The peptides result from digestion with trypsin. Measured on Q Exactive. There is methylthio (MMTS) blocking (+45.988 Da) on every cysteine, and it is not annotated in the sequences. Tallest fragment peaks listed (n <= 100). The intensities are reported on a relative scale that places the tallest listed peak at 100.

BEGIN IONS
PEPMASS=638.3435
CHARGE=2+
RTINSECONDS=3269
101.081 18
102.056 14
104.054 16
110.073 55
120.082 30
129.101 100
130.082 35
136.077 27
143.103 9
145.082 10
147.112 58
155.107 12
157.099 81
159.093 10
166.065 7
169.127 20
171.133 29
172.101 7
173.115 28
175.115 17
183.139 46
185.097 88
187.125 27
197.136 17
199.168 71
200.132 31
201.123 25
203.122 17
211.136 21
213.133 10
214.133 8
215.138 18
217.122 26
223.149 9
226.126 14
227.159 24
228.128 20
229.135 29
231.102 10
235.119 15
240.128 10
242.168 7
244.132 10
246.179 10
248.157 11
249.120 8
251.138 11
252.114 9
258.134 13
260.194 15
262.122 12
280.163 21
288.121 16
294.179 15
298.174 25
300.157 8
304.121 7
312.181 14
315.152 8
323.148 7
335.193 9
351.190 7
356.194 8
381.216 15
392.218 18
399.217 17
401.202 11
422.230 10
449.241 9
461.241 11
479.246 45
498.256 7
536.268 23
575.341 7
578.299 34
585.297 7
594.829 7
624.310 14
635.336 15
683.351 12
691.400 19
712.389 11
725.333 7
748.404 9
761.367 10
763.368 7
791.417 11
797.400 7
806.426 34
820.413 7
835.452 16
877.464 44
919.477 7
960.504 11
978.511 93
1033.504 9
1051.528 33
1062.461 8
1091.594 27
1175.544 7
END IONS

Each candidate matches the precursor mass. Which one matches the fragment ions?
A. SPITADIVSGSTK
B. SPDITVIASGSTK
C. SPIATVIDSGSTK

The answer is A. Looking at matched b and y ions, we get 13 for A, 7 for B and 10 for C.

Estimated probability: 99%
Identified fragments: 129.101 is y1-H2O; 978.511 is y10; 157.099 is a2; 147.112 is y1; 479.246 is y5; 877.464 is y9; 806.426 is y8; 1091.594 is y11; 298.174 is b3; 280.163 is b3-H2O; 691.400 is y7; 392.218 is y4; 288.121 is int(TAD); 381.216 is b4-H2O; 248.157 is y2; 960.504 is y10-H2O; 461.241 is y5-H2O; 401.202 is int(ITAD); 244.132 is int(VSG); 335.193 is y3; 300.157 is int(ADI); 594.829 is y12^2; 498.256 is int(PITAD); 585.297 is b6